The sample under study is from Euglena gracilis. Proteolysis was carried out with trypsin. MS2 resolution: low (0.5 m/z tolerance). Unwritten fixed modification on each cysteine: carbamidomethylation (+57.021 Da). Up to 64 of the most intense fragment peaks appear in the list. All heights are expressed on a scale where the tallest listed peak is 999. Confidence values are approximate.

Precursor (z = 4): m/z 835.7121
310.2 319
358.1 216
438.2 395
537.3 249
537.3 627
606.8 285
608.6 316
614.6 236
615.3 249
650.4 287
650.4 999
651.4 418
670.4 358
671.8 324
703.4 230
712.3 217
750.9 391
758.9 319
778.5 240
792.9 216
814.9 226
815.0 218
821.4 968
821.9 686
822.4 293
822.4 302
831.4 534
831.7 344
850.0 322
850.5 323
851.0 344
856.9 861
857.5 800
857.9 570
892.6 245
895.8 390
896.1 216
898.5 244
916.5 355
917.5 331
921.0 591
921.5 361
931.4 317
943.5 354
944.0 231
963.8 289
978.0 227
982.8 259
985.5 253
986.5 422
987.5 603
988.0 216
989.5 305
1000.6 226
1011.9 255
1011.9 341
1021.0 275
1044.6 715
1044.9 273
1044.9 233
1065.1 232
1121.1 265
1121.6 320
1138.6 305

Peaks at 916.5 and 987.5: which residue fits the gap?
The observed gap, 71.0, agrees with the residue mass of alanine (A), 71.0.

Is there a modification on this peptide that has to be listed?
Negative.

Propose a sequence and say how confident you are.
PLVQVLKISSFSAEQAGEILEIAMDIKANPK - 99%

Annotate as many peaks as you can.
650.4  b(6)
821.4  y(15)++
856.9  y(16)++
537.3  b(5)
987.5  y(9)
921.0  y(17)++
831.4  parent-H2O++++
651.4  b(6) isotope
438.2  b(4)
670.4  y(6)
916.5  y(8)
943.5  b(18)++
850.5  b(16)++
310.2  b(3)
1138.6  y(21)++
606.8  b(11)++
1021.0  y(19)++
1121.1  b(21)++
985.5  y(18)++
615.3  y(11)++
898.5  y(8)-H2O
778.5  b(7)
614.6  y(17)+++
814.9  b(15)++
358.1  y(3)
792.9  y(14)++

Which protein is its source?
ornithine carbamoyltransferase (A0A142D9X7), residues 2 to 32.